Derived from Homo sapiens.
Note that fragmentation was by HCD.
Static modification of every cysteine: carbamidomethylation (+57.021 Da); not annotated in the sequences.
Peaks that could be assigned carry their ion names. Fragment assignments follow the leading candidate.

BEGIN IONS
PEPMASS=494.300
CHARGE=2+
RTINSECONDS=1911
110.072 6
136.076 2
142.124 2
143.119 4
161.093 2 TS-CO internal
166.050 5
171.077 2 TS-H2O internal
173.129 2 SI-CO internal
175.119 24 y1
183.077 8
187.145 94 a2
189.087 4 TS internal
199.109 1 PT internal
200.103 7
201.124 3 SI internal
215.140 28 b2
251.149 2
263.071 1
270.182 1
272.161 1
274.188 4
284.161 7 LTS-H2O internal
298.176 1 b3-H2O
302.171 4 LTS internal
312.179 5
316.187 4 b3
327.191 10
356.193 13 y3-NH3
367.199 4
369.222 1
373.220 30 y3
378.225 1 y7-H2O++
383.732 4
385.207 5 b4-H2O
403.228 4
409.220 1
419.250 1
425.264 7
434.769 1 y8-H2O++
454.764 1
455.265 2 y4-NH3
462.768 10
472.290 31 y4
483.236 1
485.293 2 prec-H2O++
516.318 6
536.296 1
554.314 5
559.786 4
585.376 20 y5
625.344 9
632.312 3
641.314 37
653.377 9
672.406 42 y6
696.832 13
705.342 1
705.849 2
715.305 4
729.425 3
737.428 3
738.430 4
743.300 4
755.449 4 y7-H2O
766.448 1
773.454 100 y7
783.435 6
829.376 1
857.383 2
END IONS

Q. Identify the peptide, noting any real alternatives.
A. TLTSIVPTR (90%)

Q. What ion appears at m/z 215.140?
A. That's b2 at m/z 215.140, in other words the first 2 residues (TL), charge 1+.